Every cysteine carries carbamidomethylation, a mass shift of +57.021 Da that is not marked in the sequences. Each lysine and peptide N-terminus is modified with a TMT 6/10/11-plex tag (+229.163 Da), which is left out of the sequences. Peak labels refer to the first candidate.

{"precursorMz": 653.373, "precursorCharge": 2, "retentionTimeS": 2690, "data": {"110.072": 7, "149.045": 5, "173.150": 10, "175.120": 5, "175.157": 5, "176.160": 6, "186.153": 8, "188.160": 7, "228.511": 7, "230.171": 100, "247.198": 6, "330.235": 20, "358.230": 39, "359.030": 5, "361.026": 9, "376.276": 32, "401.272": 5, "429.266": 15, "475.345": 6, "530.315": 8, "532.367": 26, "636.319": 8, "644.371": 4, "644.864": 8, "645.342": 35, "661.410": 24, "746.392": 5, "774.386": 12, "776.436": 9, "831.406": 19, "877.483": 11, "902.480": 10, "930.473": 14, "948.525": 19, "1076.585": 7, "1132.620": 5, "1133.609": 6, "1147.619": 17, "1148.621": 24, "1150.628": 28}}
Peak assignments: 376.28 (y1 +K), 475.35 (y2 +V), 532.37 (y3 +G), 661.41 (y4 +E), 776.44 (y5 +D), 877.48 (y6 +T), 948.53 (y7 +A), 358.23 (b1 +Q), 429.27 (b2 +A), 530.32 (b3 +T), 645.34 (b4 +D), 774.39 (b5 +E), 831.41 (b6 +G), 930.47 (b7 +V), 330.24 (a1), 401.27 (a2), 746.39 (a5), 902.48 (a7), 644.37 (p-H2O(2+)), 644.86 (p-NH3(2+)), 230.17 (tag ion)
Interpretation: QATDEGVK, probability 99%
Mods: only the fixed ones; Formula: C50[13C]8H98N12[15N]2O19; Bond coverage: 7 of 7; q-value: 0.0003; Protein match: eIF-2-alpha kinase activator GCN1 (GCN1, P33892); Observed mass: 1304.731 Da; Residues the ladder does not order: none

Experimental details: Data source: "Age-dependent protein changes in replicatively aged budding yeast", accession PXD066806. The sample was prepared from Saccharomyces cerevisiae. Nuclei isolated with a kit, bead-beaten in urea buffer, reduced, alkylated, methanol/chloroform precipitated, trypsin digested, C18 desalted, TMT labelled and pooled; nano C18 LC, 2 h gradient, Q Exactive HF-X, HCD MS2. The digest was prepared with trypsin.